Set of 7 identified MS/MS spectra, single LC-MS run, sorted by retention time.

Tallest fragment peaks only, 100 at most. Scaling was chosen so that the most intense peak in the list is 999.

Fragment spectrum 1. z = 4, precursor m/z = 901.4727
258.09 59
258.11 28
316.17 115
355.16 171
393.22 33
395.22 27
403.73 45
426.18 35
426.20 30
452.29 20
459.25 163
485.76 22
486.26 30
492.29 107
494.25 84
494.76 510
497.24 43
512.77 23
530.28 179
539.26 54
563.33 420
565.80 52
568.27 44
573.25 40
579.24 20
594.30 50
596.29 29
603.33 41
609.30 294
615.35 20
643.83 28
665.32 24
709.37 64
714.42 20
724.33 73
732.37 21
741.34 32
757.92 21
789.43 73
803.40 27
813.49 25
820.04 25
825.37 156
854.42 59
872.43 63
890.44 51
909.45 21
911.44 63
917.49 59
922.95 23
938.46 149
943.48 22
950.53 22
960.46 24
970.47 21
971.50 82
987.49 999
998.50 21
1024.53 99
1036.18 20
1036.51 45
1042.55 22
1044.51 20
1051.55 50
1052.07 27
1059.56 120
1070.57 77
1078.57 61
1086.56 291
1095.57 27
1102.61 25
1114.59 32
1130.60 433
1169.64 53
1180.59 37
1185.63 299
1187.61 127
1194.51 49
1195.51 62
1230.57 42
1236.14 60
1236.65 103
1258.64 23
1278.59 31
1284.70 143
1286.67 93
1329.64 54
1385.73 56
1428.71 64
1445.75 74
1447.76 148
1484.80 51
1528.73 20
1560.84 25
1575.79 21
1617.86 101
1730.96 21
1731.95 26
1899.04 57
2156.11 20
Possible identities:
1. HAALVAPEQAAAPFAPC(cam)PALGLYVVVPSAEWIER at M+2 [99%]
PTMs: carbamidomethylation on C17 | Explained intensity: 70% | Cleavages seen: 22 of 33 | Observed mass: 3601.862 Da (M+2 peak) | Order not shown by the fragments: H1-L4, P7-E8, P13-A15, P16-C17, P18-A19, W31-R34
Ions assigned: 603.33: y4; 732.37: y5; 803.40: y6; 890.44: y7; 987.49: y8; 494.25: y8²⁺; 1086.56: y9; 1185.63: y10; 1284.70: y11; 1447.76: y12; 1560.84: y13; 1617.86: y14; 1730.96: y15; 1899.04: y17; 2156.11: y19; 1078.57: y19²⁺; 1236.14: y22²⁺; 393.22: b4; 492.29: b5; 563.33: b6; 789.43: b8; 395.22: b8²⁺; 917.49: b9; 459.25: b9²⁺; 494.76: b10²⁺; 1059.56: b11; 530.28: b11²⁺; 1130.60: b12; 565.80: b12²⁺; 1445.75: b15; 872.43: y7-H2O; 970.47: y8-NH3; 971.50: b10-NH3; 485.76: b10-H2O²⁺; 486.26: b10-NH3²⁺; 1102.61: a12; 258.09: int(PC(cam)); 258.11: int(EQ); 316.17: int(APF); 355.16: int(PEQ); 426.18: int(APC(cam)P); 426.20: int(APEQ); 452.29: int(PALGL); 497.24: int(PEQAA); 539.26: int(PC(cam)PAL); 568.27: int(PEQAAA); 573.25: int(PFAPC(cam)); 596.29: int(PC(cam)PALG); 615.35: int(PALGLY); 1236.65: y22²⁺ isotope; 1731.95: y15 isotope

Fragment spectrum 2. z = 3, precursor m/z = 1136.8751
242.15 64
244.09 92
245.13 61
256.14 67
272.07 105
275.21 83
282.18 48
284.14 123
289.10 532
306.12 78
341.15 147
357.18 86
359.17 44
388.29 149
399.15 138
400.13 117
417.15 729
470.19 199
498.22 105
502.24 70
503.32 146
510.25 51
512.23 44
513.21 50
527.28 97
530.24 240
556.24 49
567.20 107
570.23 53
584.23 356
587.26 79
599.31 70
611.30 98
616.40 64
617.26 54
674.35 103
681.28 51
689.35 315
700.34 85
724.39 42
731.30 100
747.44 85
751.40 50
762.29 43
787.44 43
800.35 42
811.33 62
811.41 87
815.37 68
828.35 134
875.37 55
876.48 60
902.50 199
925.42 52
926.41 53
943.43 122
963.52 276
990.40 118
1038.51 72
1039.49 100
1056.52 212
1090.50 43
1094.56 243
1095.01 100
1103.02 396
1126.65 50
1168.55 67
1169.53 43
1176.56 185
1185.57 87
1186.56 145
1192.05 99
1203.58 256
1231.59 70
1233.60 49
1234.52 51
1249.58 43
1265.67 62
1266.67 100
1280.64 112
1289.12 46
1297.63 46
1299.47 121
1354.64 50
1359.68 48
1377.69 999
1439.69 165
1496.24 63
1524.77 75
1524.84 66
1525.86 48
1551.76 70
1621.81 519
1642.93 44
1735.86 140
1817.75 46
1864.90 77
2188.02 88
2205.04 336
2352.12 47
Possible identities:
1. C(cam)QQIGLDQLFPNEENPFPWMSEMIDLKK at M+1 [99%]
PTMs: carbamidomethylation on C1 | Explained intensity: 77% | Cleavages seen: 23 of 27 | Observed mass: 3407.603 Da (M+1 peak) | Order not shown by the fragments: C1-Q2, P11-E13
Ions assigned: 275.21: y2; 388.29: y3; 503.32: y4; 616.40: y5; 747.44: y6; 876.48: y7; 963.52: y8; 1094.56: y9; 1280.64: y10; 1377.69: y11; 689.35: y11²⁺; 1524.77: y12; 1621.81: y13; 811.41: y13²⁺; 1735.86: y14; 1864.90: y15; 2205.04: y18; 1103.02: y18²⁺; 2352.12: y19; 1176.56: y19²⁺; 1354.64: y22²⁺; 1439.69: y24²⁺; 1496.24: y25²⁺; 289.10: b2; 417.15: b3; 530.24: b4; 587.26: b5; 700.34: b6; 815.37: b7; 943.43: b8; 1056.52: b9; 1203.58: b10; 1359.68: y11-H2O; 2188.02: y18-NH3; 1551.76: y26-NH3²⁺; 272.07: b2-NH3; 399.15: b3-H2O; 400.13: b3-NH3; 512.23: b4-H2O; 513.21: b4-NH3; 570.23: b5-NH3; 925.42: b8-H2O; 926.41: b8-NH3; 1038.51: b9-H2O; 1039.49: b9-NH3; 1185.57: b10-H2O; 1186.56: b10-NH3; 502.24: a4; 242.15: int(QI); 244.09: int(DQ); 245.13: int(FP); 256.14: int(PW-CO); 284.14: int(PW); 341.15: int(PNE); 357.18: int(LDQ); 359.17: int(FPN); 470.19: int(PNEE); 584.23: int(PNEEN); 681.28: int(PNEENP); 762.29: int(PWMSEM)

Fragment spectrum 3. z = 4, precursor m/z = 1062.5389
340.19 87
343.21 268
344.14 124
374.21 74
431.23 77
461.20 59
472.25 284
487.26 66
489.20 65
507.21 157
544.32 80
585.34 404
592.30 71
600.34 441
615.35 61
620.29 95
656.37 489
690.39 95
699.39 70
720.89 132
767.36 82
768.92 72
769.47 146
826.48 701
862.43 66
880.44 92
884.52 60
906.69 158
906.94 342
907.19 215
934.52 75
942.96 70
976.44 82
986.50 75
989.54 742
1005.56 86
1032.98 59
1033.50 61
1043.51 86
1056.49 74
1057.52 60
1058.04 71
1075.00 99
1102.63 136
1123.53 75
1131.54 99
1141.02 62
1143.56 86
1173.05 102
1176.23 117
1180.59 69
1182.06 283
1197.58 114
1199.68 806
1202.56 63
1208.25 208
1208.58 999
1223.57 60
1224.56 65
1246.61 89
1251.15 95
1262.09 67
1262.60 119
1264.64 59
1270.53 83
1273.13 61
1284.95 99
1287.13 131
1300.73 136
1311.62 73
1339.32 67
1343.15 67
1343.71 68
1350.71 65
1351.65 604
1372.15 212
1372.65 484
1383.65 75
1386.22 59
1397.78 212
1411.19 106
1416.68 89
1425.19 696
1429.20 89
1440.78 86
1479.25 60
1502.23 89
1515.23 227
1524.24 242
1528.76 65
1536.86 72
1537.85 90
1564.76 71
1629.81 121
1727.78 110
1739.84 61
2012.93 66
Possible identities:
1. VDELGFDAVLHDATEDGNIHLTPLEFPTPIYGLAIEPAR at M+1 [99%]
PTMs: none | Explained intensity: 54% | Cleavages seen: 18 of 38 | Observed mass: 4246.126 Da (M+1 peak) | Order not shown by the fragments: V1-E3, L4-D12, A13-D16, G17-H20, P23-L24, G32-L33, P37-R39
Ions assigned: 343.21: y3; 472.25: y4; 585.34: y5; 656.37: y6; 826.48: y8; 989.54: y9; 1102.63: y10; 1199.68: y11; 600.34: y11²⁺; 1300.73: y12; 1397.78: y13; 699.39: y13²⁺; 344.14: b3; 1311.62: b12; 1727.78: b16; 1075.00: b20²⁺; 1131.54: b21²⁺; 1182.06: b22²⁺; 1287.13: b24²⁺; 1351.65: b25²⁺; 1425.19: b26²⁺; 1524.24: b28²⁺; 690.39: y13-H2O²⁺; 1173.05: b22-H2O²⁺; 1343.15: b25-NH3²⁺; 1416.68: b26-NH3²⁺; 1515.23: b28-H2O²⁺; 1058.04: p-NH3⁴⁺; 340.19: int(PLE); 374.21: int(PIY); 431.23: int(PIYG); 487.26: int(PLEF); 544.32: int(PIYGL); 615.35: int(PIYGLA)

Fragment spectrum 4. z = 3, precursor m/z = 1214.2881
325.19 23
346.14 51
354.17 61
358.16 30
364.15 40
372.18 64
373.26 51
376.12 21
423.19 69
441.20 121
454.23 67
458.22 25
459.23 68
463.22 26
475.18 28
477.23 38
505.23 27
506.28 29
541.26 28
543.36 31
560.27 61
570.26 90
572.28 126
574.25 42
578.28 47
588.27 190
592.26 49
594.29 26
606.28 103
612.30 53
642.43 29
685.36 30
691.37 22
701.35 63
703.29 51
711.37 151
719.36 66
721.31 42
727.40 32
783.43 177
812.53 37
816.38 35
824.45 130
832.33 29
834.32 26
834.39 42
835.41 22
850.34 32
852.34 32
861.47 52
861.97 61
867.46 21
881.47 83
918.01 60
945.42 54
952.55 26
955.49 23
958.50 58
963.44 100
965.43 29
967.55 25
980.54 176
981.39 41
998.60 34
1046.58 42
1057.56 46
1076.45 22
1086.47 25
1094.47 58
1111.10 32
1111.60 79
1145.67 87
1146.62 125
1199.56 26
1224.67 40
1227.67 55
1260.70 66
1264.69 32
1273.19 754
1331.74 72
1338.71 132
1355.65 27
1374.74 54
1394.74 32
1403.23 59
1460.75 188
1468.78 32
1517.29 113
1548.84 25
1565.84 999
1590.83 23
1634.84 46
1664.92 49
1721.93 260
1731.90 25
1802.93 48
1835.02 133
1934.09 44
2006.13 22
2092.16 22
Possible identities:
1. EIESFIDEMPGVAESAVIGVPHADFGEAVVAVVVR at M+2 [99%]
PTMs: none | Explained intensity: 73% | Cleavages seen: 25 of 34 | Observed mass: 3639.842 Da (M+2 peak) | Order not shown by the fragments: E1-E3, G11-V12, S15-A16, G26-E27, A28-V29, A31-V32, V33-R35
Ions assigned: 373.26: y3; 543.36: y5; 642.43: y6; 812.53: y8; 998.60: y10; 1145.67: y11; 1260.70: y12; 1331.74: y13; 1468.78: y14; 1565.84: y15; 783.43: y15²⁺; 1664.92: y16; 1721.93: y17; 861.47: y17²⁺; 1835.02: y18; 918.01: y18²⁺; 1934.09: y19; 967.55: y19²⁺; 2092.16: y21; 1046.58: y21²⁺; 1111.10: y22²⁺; 1146.62: y23²⁺; 1224.67: y25²⁺; 1273.19: y26²⁺; 1338.71: y27²⁺; 1403.23: y28²⁺; 1460.75: y29²⁺; 1517.29: y30²⁺; 1590.83: y31²⁺; 372.18: b3; 606.28: b5; 719.36: b6; 834.39: b7; 963.44: b8; 1094.47: b9; 824.45: y16-NH3²⁺; 354.17: b3-H2O; 441.20: b4-H2O; 588.27: b5-H2O; 701.35: b6-H2O; 816.38: b7-H2O; 945.42: b8-H2O; 1076.45: b9-H2O; 578.28: a5; 691.37: a6; 325.19: int(PGVA); 346.14: int(ESF-H2O); 358.16: int(IDE); 364.15: int(ESF); 376.12: int(DEM); 454.23: int(PGVAE); 463.22: int(SFID); 477.23: int(IESF); 505.23: int(FIDE); 541.26: int(PGVAES); 861.97: y17²⁺ isotope; 1111.60: y22²⁺ isotope

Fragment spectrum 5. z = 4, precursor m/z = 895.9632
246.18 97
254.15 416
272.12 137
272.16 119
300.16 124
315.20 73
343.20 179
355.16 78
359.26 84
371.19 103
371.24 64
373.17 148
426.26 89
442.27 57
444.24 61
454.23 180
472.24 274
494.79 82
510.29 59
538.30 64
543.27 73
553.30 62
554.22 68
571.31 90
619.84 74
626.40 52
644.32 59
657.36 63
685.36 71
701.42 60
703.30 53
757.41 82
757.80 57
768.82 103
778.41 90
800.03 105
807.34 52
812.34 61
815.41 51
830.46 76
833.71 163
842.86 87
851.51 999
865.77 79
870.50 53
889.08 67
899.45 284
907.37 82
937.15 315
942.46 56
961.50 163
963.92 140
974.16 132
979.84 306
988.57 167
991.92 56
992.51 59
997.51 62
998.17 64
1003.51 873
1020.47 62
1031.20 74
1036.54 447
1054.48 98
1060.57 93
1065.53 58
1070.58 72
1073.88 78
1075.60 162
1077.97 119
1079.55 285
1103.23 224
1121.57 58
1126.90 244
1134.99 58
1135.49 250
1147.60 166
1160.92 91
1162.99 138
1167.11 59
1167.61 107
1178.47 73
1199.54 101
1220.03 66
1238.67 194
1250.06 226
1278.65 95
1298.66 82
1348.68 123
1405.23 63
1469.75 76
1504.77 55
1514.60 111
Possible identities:
1. VTAAEVAQLTFDAIRDESFYIYSHPQALAPVR at M+2 [99%]
PTMs: none | Explained intensity: 62% | Cleavages seen: 18 of 31 | Observed mass: 3579.824 Da (M+2 peak) | Order not shown by the fragments: V1-T2, F11-D12, A13-I21, A27-L28, P30-R32
Ions assigned: 371.24: y3; 442.27: y4; 626.40: y6; 851.51: y8; 426.26: y8²⁺; 988.57: y9; 494.79: y9²⁺; 1075.60: y10; 538.30: y10²⁺; 1238.67: y11; 619.84: y11²⁺; 1167.11: y20²⁺; 778.41: y20³⁺; 865.77: y22³⁺; 1348.68: y23²⁺; 899.45: y23³⁺; 1405.23: y24²⁺; 937.15: y24³⁺; 979.84: y25³⁺; 1504.77: y26²⁺; 1003.51: y26³⁺; 1036.54: y27³⁺; 1079.55: y28³⁺; 1103.23: y29³⁺; 1126.90: y30³⁺; 272.16: b3; 343.20: b4; 472.24: b5; 571.31: b6; 942.46: b25³⁺; 254.15: b3-H2O; 454.23: b5-H2O; 553.30: b6-H2O; 315.20: a4; 444.24: a5; 272.12: int(AAE); 300.16: int(AEV); 371.19: int(AAEV); 373.17: int(TAAE); 1167.61: y20²⁺ isotope

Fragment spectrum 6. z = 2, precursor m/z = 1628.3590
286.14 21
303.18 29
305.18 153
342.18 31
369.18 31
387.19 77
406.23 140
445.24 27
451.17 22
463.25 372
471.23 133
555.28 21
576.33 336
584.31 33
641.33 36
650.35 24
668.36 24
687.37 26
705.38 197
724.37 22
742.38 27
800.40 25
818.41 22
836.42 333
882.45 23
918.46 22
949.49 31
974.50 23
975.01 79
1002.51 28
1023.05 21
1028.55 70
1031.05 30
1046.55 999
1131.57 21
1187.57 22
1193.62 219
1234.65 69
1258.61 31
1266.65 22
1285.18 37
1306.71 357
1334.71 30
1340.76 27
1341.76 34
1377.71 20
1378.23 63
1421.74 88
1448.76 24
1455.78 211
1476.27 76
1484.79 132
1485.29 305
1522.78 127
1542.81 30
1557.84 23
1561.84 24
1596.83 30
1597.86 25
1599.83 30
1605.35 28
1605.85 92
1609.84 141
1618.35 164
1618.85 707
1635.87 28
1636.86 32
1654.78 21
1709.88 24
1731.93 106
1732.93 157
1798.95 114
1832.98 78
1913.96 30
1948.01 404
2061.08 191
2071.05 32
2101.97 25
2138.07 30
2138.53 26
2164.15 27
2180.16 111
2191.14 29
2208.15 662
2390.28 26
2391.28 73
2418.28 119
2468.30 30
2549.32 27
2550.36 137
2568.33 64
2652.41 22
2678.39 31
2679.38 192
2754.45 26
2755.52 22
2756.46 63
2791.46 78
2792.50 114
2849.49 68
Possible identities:
1. GLDTISVTGNILRDYLTDLFPIMELGTSAK at M+2 [99%]
PTMs: none | Explained intensity: 86% | Cleavages seen: 19 of 29 | Observed mass: 3254.703 Da (M+2 peak) | Order not shown by the fragments: G1-D3, S6-V7, T8-R13, S28-K30
Ions assigned: 305.18: y3; 406.23: y4; 463.25: y5; 576.33: y6; 705.38: y7; 836.42: y8; 949.49: y9; 1046.55: y10; 1193.62: y11; 1306.71: y12; 1421.74: y13; 1522.78: y14; 1635.87: y15; 1798.95: y16; 1913.96: y17; 2568.33: y23; 2754.45: y25; 1377.71: y25²⁺; 1484.79: y27²⁺; 286.14: b3; 387.19: b4; 1340.76: b13; 1455.78: b14; 1618.85: b15; 1731.93: b16; 1832.98: b17; 1948.01: b18; 974.50: b18²⁺; 2061.08: b19; 1031.05: b19²⁺; 2208.15: b20; 2418.28: b22; 2549.32: b23; 2678.39: b24; 2791.46: b25; 445.24: y5-H2O; 687.37: y7-H2O; 818.41: y8-H2O; 1028.55: y10-H2O; 2550.36: y23-H2O; 2849.49: y26-H2O; 1476.27: y27-NH3²⁺; 369.18: b4-H2O; 668.36: b7-H2O; 2191.14: b20-NH3; 1266.65: b23-NH3²⁺; 2180.16: a20; 2390.28: a22; 1618.35: p-H2O²⁺; 342.18: int(PIM); 471.23: int(PIME); 584.31: int(PIMEL); 641.33: int(PIMELG); 1341.76: b13 isotope; 1378.23: y25²⁺ isotope; 1485.29: y27²⁺ isotope; 1636.86: y15 isotope; 1732.93: b16 isotope; 2391.28: a22 isotope; 2679.38: b24 isotope

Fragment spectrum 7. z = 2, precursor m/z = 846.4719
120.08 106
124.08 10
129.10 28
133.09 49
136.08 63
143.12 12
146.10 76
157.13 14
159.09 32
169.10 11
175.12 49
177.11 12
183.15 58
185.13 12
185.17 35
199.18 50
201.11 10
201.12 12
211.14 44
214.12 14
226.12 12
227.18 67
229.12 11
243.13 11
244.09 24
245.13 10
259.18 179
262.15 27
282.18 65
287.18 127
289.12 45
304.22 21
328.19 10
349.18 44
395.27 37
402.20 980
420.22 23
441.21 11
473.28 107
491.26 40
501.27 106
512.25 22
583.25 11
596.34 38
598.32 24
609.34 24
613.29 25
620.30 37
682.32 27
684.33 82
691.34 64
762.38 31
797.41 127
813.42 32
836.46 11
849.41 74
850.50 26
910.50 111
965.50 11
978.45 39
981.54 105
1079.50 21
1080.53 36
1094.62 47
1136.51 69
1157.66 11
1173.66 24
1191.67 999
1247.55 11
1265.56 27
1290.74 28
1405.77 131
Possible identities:
1. (+26)-IFDVPLAILATSSYR [85%]
PTMs: an acetaldehyde adduct on the N-terminus | Explained intensity: 77% | Cleavages seen: 11 of 14 | Observed mass: 1690.929 Da | Order not shown by the fragments: I1-F2, S12-Y14
Ions assigned: 175.12: y1; 512.25: y4; 613.29: y5; 684.33: y6; 797.41: y7; 910.50: y8; 981.54: y9; 1094.62: y10; 1191.67: y11; 596.34: y11²⁺; 1290.74: y12; 1405.77: y13; 287.18: b2; 402.20: b3; 501.27: b4; 598.32: b5; 1173.66: y11-H2O; 259.18: a2; 473.28: a4; 157.13: int(LA-CO); 183.15: int(PL-CO); 185.13: int(LA); 199.18: int(IL-CO); 211.14: int(PL); 227.18: int(IL); 282.18: int(PLA); 395.27: int(PLAI); 120.08: immonium F; 136.08: immonium Y

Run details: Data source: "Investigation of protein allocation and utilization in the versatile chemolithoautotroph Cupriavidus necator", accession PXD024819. Source species: Cupriavidus necator H16. Bead-beating lysis in urea/TEAB, DTT reduction, chloroacetamide alkylation, Lys-C and trypsin digestion, SPE cleanup; nanoLC C18 (50 cm) 90 min gradient on Q Exactive HF, data-dependent top-8 acquisition, label-free. Sample conditions: strain: H16 (DSM 428); genome: GCA_000009285.2; material: whole cells; setting: chemostat steady state; medium: minimal medium, ammonium limitation (fructose carbon source); dilution rate: 0.20 per hour. Proteolysis: trypsin. Precursors were fragmented using HCD; instrument: Q Exactive HF.